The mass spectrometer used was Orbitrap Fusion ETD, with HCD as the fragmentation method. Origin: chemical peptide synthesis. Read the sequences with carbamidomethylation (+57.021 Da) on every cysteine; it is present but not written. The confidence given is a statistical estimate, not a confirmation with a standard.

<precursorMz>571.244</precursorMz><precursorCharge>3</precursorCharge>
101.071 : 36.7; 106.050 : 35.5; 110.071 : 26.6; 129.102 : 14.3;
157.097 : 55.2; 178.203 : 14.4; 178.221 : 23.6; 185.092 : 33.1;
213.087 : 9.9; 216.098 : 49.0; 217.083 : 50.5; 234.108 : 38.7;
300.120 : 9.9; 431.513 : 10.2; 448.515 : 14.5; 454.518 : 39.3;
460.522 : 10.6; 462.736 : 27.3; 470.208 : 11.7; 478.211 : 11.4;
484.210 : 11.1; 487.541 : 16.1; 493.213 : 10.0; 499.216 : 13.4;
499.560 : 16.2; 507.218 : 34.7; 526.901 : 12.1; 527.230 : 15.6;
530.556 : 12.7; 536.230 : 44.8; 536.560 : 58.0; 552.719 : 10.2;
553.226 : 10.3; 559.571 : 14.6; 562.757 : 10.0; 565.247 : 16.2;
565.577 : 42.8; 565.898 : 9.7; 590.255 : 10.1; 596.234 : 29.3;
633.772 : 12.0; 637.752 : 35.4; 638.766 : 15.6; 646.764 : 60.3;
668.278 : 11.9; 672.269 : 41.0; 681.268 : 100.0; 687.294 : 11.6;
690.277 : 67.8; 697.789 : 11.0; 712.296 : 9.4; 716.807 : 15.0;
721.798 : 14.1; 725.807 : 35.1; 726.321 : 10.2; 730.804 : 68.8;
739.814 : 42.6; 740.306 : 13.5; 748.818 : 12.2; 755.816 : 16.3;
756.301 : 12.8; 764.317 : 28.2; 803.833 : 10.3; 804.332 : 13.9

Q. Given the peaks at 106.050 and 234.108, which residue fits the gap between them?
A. The step is 128.058; glutamine (Q) has residue mass 128.059 and matches it.

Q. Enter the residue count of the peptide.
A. The peptide has 16 residues.

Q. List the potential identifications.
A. SPDQSEHTDGHTSVQS (confident, 99%)

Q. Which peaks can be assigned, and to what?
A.
b13-H2O^2+: 681.268
b14-H2O^2+: 730.804
b13^2+: 690.277
b12^2+: 646.764
a2: 157.097
y2-NH3: 217.083
y2-H2O: 216.098
p-NH3^3+: 565.577
b14^2+: 739.814
y2: 234.108
imm Q: 101.071
y1: 106.050
b12-H2O^2+: 637.752
b2: 185.092
b11^2+: 596.234
y14^2+: 764.317
imm H: 110.071
y14-NH3^2+: 755.816
p-H2O^3+: 565.247
y15-NH3^2+: 804.332
b14^2+ 13C: 740.306
y12-H2O^2+: 633.772
y13-H2O^2+: 697.789
b15^2+: 803.833
y11-H2O^2+: 590.255
b3: 300.120
internal-PD: 213.087

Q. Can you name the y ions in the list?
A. y1, y2 and y14.

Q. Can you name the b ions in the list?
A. b2, b3, b11, b12, b13, b14 and b15.

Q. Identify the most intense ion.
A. m/z 681.268: b13-H2O^2+, the first 13 residues (SPDQSEHTDGHTS), charge 2+ after loss of water.